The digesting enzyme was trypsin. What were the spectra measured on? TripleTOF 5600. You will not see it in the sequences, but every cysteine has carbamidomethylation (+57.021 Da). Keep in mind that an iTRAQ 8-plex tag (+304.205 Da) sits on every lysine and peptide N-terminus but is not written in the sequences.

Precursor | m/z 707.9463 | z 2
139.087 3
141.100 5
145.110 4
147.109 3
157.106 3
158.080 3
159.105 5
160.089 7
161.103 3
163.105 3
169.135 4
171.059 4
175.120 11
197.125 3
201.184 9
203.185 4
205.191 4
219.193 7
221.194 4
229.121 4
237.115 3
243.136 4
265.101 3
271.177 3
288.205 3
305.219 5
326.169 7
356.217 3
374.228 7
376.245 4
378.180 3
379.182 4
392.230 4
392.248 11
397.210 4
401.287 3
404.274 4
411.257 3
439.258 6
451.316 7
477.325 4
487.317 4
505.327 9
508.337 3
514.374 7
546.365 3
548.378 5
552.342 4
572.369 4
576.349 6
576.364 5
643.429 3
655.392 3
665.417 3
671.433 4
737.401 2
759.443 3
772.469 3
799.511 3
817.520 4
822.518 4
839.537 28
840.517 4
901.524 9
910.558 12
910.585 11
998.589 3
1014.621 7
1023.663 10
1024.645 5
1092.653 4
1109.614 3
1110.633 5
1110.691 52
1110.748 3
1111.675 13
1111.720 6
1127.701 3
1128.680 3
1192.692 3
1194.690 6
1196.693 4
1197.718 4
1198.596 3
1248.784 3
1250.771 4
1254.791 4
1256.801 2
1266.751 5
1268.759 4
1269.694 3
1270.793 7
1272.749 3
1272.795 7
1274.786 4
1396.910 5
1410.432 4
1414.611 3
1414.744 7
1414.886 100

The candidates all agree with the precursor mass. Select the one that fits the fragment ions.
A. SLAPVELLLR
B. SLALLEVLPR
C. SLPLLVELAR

A, i.e. SLAPVELLLR.

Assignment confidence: firm
Assignments:
y1: 175.120
y2-NH3: 271.177
y2: 288.205
ELL internal: 356.217
b1: 392.248
APVE internal: 397.210
y3: 401.287
PVEL internal: 439.258
a2: 477.325
b2-H2O: 487.317
b2: 505.327
y4: 514.374
a3: 548.378
PVELL internal: 552.342
b3: 576.364
y7-NH3: 822.518
y7: 839.537
b6: 901.524
y8: 910.585
b7: 1014.621
y9: 1023.663
b8: 1127.701